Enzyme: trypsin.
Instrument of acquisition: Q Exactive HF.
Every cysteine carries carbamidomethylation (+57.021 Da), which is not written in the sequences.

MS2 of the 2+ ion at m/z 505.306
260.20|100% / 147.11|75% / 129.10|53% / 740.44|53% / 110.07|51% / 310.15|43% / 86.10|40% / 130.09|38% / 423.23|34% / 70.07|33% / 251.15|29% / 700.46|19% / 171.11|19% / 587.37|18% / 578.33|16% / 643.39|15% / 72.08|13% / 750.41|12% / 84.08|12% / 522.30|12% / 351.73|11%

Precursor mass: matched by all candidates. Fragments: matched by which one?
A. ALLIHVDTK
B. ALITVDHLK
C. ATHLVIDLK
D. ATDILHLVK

ATHLVIDLK, listed as C. Matched b and y ions by option: 1 for A, 3 for B, 8 for C and 1 for D.

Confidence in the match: 99%
Annotated peaks: 72.08 -> Imm-V; 84.08 -> Imm-K-NH3; 86.10 -> Imm-L/I; 110.07 -> Imm-H; 129.10 -> y1-H2O+; 130.09 -> y1-NH3+; 147.11 -> y1+; 251.15 -> HL internal; 260.20 -> y2+; 310.15 -> b3+; 423.23 -> b4+; 522.30 -> b5+; 587.37 -> y5+; 700.46 -> y6+; 750.41 -> b7+